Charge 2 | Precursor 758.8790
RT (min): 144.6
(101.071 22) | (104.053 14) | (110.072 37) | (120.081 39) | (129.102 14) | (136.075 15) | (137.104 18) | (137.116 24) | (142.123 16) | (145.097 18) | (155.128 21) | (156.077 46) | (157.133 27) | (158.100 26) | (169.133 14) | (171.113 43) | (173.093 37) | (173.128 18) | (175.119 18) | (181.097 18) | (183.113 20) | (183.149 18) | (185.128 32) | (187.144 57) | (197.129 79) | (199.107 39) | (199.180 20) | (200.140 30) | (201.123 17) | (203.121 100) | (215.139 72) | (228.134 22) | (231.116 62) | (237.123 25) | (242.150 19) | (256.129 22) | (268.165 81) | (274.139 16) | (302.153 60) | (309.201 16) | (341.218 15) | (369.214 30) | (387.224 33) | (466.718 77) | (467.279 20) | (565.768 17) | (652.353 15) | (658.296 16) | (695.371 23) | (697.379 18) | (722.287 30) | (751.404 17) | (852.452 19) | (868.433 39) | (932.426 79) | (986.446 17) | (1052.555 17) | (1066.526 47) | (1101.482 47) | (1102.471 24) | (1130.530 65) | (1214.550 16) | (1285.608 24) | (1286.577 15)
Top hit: LTATPTPLGGM[Oxidation]TGFH
Reliability: 0.90
Runners-up: none in contention
Mods: oxidation on M11; Elemental formula: C67H105N17O21S; Error: +2.8 ppm; Backbone bonds with an ion: 5 of 14; Protein match: Splicing factor 3B subunit 1 (SF3B1, O75533); Organism: Homo sapiens; Order not fixed by the main ion series: L1-T2, A3-T4, P5-T6, P7-L8, G9-F14
Peaks accounted for: 268.165 (b(3)-H2O+) | 932.426 (y(9)+) | 197.129 (b(2)-H2O+) | 466.718 (y(9)++) | 215.139 (b(2)+) | 1130.530 (y(11)+) | 187.144 (a(2)+) | 1066.526 (y(11)-CH4SO+) | 156.077 (y(1)+) | 868.433 (y(9)-CH4SO+) | 120.081 (immonium F) | 110.072 (immonium H) | 387.224 (b(4)+) | 369.214 (b(4)-H2O+) | 722.287 (y(7)+) | 256.129 (TAT-H2O internal) | 228.134 (LGG internal) | 565.768 (y(11)++) | 274.139 (TAT internal) | 658.296 (y(7)-CH4SO+) | 104.053 (immonium M)

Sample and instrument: Source organism: Homo sapiens. The peptide ions were fragmented by HCD.